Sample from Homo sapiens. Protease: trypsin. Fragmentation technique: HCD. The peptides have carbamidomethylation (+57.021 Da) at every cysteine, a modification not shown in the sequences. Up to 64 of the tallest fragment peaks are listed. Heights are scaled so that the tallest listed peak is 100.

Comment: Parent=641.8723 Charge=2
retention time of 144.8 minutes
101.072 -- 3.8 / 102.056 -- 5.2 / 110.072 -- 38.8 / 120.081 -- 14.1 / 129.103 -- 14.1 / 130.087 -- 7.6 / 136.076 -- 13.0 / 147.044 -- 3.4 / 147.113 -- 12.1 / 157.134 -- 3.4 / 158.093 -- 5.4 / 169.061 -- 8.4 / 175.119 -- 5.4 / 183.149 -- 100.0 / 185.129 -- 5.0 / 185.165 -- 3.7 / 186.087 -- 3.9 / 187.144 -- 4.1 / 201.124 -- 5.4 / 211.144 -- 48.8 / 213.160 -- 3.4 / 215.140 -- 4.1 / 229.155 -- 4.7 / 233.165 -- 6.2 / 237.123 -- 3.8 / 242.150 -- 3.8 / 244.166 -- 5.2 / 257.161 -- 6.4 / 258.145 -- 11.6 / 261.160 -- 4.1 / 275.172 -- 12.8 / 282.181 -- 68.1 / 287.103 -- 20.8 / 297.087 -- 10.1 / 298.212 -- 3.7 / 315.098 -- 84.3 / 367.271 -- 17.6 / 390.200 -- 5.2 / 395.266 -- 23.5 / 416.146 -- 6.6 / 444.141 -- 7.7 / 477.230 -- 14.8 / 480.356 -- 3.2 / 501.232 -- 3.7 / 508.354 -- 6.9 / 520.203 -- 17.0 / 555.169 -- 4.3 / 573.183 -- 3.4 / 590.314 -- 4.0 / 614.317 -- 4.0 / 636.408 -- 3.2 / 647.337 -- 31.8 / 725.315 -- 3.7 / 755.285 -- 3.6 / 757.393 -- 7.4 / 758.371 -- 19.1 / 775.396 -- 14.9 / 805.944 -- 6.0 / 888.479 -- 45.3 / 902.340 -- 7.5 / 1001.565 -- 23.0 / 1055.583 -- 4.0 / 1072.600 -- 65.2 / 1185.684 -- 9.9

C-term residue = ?
Lysine (K).

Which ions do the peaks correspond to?
147.113 -> y1, 275.172 -> y2, 390.200 -> y3, 477.230 -> y4, 590.314 -> y5, 647.337 -> y6, 775.396 -> y7, 888.479 -> y8, 1001.565 -> y9, 1072.600 -> y10, 1185.684 -> y11, 211.144 -> b2, 282.181 -> b3, 395.266 -> b4, 508.354 -> b5, 636.408 -> b6, 129.103 -> y1-18, 130.087 -> y1-17, 257.161 -> y2-18, 258.145 -> y2-17, 758.371 -> y7-17, 1055.583 -> y10-17, 183.149 -> a2, 367.271 -> a4, 480.356 -> a5, 157.134 -> int IA-28, 158.093 -> int QG-28, 185.129 -> int IA, 186.087 -> int QG, 201.124 -> int LS, 242.150 -> int LQ, 298.212 -> int IAI, 101.072 -> Imm-Q

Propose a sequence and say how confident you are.
PIAILQGLSDQK (very high, 99%)

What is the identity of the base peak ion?
Peak m/z 183.149 -> a2: the first 2 residues (PI), charge 1+, minus CO.

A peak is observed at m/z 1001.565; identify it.
What appears at m/z 1001.565 is y9, namely the last 9 residues (ILQGLSDQK), charge 1+.

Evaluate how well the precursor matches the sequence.
Taking 641.8719 as the calculated m/z, the error equals +0.6 ppm.